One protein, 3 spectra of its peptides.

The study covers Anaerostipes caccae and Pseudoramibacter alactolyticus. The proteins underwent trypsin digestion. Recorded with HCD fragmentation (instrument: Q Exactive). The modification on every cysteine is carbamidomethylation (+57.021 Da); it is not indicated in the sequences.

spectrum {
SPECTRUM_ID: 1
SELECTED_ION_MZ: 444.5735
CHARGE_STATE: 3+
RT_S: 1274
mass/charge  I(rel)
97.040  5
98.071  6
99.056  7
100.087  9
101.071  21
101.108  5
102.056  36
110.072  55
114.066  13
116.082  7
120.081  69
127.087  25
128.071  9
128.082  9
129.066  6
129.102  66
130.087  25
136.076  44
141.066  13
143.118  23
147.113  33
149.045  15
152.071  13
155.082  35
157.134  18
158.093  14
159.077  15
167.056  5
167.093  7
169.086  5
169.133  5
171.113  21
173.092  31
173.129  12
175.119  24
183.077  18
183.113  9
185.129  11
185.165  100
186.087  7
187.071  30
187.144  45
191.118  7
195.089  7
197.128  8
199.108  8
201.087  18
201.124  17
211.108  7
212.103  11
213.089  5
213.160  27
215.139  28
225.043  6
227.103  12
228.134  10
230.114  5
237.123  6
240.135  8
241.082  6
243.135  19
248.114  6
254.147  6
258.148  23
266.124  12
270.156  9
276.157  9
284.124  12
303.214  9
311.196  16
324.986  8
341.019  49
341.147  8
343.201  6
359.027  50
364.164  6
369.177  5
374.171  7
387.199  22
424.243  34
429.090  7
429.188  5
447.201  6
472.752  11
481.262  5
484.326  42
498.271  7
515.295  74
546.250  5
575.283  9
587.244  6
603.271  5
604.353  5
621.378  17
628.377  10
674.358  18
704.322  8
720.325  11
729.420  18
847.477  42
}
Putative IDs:
#1 GPGEYVTIPDRK | 0.90
Ions assigned:
* 101.108 = immonium K
* 102.056 = immonium E
* 127.087 = a2
* 129.102 = y1-H2O
* 130.087 = y1-NH3
* 136.076 = immonium Y
* 147.113 = y1
* 155.082 = b2
* 212.103 = b3
* 258.148 = y4²⁺
* 303.214 = y2
* 341.147 = b4
* 498.271 = y4-NH3
* 515.295 = y4
* 575.283 = a6
* 603.271 = b6
* 628.377 = y5
* 704.322 = b7
* 729.420 = y6

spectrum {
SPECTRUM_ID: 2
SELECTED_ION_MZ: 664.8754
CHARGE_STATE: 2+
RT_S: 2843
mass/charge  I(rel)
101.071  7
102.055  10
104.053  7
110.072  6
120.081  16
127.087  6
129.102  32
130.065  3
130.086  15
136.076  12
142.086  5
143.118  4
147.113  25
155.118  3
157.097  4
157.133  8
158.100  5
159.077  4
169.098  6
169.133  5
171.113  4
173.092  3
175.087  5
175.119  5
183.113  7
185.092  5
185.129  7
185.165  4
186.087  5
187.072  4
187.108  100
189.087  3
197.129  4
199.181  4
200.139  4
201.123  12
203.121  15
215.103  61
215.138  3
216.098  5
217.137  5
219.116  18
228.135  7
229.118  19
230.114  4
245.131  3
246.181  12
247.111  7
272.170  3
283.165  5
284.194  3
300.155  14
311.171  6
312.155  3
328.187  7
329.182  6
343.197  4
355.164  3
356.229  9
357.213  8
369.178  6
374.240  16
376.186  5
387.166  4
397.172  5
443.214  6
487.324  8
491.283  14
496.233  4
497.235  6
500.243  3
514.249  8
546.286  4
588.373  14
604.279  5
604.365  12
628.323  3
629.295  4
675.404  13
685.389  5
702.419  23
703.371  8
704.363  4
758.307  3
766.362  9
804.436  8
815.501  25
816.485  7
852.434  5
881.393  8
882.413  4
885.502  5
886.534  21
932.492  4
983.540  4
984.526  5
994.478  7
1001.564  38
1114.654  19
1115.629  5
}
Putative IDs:
#1 DVLDALNTIQVK | 0.99
Ions assigned:
* 101.071 = immonium Q
* 129.102 = y1-H2O
* 130.086 = y1-NH3
* 147.113 = y1
* 157.133 = internal-AL-CO
* 159.077 = internal-DA-CO
* 185.129 = internal-AL
* 187.072 = internal-DA
* 187.108 = a2
* 197.129 = internal-TI-H2O
* 200.139 = internal-LN-CO
* 201.123 = internal-LD-CO
* 215.103 = b2
* 215.138 = internal-TI
* 216.098 = internal-NT
* 228.135 = internal-LN
* 229.118 = internal-LD
* 246.181 = y2
* 300.155 = internal-LDA
* 311.171 = internal-LNT-H2O
* 328.187 = b3
* 329.182 = internal-LNT
* 343.197 = y6-NH3²⁺
* 356.229 = y3-H2O
* 357.213 = y3-NH3
* 374.240 = y3
* 443.214 = b4
* 487.324 = y4
* 514.249 = b5
* 588.373 = y5
* 685.389 = y6-NH3
* 702.419 = y6
* 815.501 = y7
* 886.534 = y8
* 1001.564 = y9
* 1114.654 = y10

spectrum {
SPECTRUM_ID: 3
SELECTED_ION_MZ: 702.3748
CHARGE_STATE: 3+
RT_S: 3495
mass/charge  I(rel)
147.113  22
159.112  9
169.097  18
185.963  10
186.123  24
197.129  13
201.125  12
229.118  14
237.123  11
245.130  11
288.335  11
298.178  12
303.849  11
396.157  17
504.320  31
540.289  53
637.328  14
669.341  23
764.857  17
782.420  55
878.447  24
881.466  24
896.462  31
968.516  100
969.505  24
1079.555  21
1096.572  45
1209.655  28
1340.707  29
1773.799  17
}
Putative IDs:
#1 GKTTITYMIQSVLEHAGQK | 0.99
Ions assigned:
* 147.113 = y1
* 169.097 = b2-NH3
* 186.123 = b2
* 245.130 = internal-MI
* 396.157 = internal-TYM
* 540.289 = y5
* 669.341 = y6
* 782.420 = y7
* 878.447 = b8-H2O
* 896.462 = b8
* 968.516 = y9
* 1079.555 = y10-NH3
* 1096.572 = y10
* 1209.655 = y11
* 1340.707 = y12

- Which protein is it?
  UDP-N-acetylmuramoyl-L-alanyl-D-glutamate--2,6-diaminopimelate ligase (murE, B0ME97, Anaerostipes caccae).

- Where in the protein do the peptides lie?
  GKTTITYMIQSVLEHAGQK (113-131), DVLDALNTIQVK (319-330), GPGEYVTIPDRK (425-436).

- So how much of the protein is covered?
  Sequence coverage: 43/486 residues, 9%.